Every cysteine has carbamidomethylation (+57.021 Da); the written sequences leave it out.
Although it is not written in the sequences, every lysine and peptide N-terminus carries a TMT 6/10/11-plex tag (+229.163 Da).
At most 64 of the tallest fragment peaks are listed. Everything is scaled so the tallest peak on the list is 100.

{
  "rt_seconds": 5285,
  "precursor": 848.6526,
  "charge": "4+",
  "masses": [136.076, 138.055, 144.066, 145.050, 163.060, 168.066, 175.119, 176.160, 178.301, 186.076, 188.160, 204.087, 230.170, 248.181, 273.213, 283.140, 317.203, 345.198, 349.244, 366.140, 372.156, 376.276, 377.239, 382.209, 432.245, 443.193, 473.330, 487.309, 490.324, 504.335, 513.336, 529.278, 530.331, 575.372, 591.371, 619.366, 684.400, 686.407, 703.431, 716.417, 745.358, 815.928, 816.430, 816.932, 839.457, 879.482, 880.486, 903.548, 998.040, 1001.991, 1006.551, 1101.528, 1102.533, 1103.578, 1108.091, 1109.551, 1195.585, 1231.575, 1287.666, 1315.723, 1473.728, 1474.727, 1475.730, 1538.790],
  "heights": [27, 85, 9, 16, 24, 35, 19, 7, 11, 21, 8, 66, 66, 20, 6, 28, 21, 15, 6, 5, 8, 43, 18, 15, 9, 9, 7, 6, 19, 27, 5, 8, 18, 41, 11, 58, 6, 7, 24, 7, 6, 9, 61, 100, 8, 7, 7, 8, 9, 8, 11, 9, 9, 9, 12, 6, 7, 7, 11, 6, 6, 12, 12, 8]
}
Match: not identified

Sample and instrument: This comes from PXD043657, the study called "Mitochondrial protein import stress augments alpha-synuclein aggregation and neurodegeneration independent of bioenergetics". The sample was sourced from Mus musculus. Sample details: material: spinal cord, Triton X-100 insoluble fraction; extract: 0.5% Triton X-100 insoluble fraction. Enzyme: trypsin. What were the spectra measured on? Orbitrap Fusion Lumos.